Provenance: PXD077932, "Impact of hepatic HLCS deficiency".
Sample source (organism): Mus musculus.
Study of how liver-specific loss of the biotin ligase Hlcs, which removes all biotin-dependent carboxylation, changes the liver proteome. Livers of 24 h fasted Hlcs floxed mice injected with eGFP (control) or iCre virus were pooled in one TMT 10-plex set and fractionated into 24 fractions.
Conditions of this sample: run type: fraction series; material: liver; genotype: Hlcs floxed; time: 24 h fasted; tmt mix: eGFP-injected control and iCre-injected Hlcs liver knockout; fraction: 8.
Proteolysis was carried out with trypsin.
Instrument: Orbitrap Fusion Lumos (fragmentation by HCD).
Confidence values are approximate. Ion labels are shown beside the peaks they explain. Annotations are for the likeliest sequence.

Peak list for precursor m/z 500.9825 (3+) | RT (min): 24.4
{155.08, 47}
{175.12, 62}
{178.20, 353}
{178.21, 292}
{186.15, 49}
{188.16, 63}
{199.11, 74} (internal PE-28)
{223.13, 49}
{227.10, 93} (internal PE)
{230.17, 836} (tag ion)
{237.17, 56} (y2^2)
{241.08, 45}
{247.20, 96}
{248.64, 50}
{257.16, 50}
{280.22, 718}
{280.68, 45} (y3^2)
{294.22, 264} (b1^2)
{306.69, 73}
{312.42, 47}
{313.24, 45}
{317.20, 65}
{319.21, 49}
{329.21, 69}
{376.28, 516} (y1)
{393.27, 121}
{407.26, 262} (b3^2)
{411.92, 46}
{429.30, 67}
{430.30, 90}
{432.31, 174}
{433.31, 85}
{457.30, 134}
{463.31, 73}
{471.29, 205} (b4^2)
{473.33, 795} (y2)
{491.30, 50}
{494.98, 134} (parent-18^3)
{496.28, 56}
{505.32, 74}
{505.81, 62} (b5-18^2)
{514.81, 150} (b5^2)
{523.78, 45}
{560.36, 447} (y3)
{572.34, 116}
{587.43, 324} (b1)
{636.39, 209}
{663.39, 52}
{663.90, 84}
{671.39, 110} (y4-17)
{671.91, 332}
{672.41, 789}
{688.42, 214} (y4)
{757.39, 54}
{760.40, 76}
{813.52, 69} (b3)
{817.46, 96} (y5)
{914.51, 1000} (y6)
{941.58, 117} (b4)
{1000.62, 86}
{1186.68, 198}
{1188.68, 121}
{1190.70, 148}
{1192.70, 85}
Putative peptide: [+229.1629]-K[+229.1629]PEQSPK[+229.1629]
Estimated confidence: 0.99
PTMs: a TMT 6/10/11-plex tag on the N-terminus, a TMT 6/10/11-plex tag on K1 and a TMT 6/10/11-plex tag on K7
Elemental formula: C59[13C]12H120N13[15N]3O18
Calculated monoisotopic mass: 1499.9280 Da
Mass error: -1.6 ppm
Share of listed intensity explained: 51%
Cleavages seen: 6 of 6
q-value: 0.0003